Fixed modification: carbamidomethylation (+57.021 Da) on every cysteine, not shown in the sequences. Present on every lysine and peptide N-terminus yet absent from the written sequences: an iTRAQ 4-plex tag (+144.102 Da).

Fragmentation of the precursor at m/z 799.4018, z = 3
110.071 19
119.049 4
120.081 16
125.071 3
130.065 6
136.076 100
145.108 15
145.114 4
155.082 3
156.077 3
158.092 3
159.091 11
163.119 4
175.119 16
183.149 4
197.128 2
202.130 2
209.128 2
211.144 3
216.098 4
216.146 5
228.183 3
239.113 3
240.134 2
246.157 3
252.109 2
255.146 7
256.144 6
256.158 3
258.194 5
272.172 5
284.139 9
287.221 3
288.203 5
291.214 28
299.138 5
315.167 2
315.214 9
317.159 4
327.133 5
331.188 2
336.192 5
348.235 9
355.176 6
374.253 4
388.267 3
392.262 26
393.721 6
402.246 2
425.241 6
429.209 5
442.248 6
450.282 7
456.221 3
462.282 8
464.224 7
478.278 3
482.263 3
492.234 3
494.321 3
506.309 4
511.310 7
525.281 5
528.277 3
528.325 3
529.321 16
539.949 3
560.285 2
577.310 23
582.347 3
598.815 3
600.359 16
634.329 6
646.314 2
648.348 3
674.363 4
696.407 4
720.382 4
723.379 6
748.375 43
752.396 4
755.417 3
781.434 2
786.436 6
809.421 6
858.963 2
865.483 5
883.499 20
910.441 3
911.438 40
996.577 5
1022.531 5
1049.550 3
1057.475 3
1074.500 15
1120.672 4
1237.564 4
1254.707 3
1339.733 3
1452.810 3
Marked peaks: 110.071 immonium H, 120.081 immonium F, 136.076 immonium Y, 145.108 cleaved tag, 159.091 immonium W, 183.149 internal LP-CO, 211.144 internal LP, 216.146 b1, 239.113 internal HT, 256.144 internal PW-CO, 256.158 y3-H2O²⁺, 284.139 internal PW, 287.221 a2, 291.214 y1, 299.138 internal YY-CO, 315.214 b2, 327.133 internal YY, 355.176 internal PWA, 374.253 y2-H2O, 392.262 y2, 393.721 y5²⁺, 442.248 y6²⁺, 462.282 b3, 492.234 internal PWAH, 511.310 y3-H2O, 529.321 y3, 560.285 internal YLPW, 577.310 b4, 582.347 y4-H2O, 600.359 y4, 634.329 b5, 720.382 a6, 748.375 b6, 786.436 y5, 865.483 y6-H2O, 910.441 y13²⁺, 911.438 b7, 996.577 y7, 1057.475 b8-NH3, 1074.500 b8, 1237.564 b9
Interpretation: AVFDGNYYYYLPWAHTK (confident)
Chemical formula: C112[13C]6H158N24[15N]2O28
Share of listed intensity explained: 67%
Bond coverage: 16 of 16
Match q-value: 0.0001
Protein match: Myoferlin (Myof, Q69ZN7)
Residues: 609-625
Measured neutral mass: 2395.184 Da

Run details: The analysed material came from Mus musculus. Sample details: material: sperm; itraq mix: Cmtm4 knockout and wild type. Peptides were generated by digestion with trypsin. Data acquired on Q Exactive.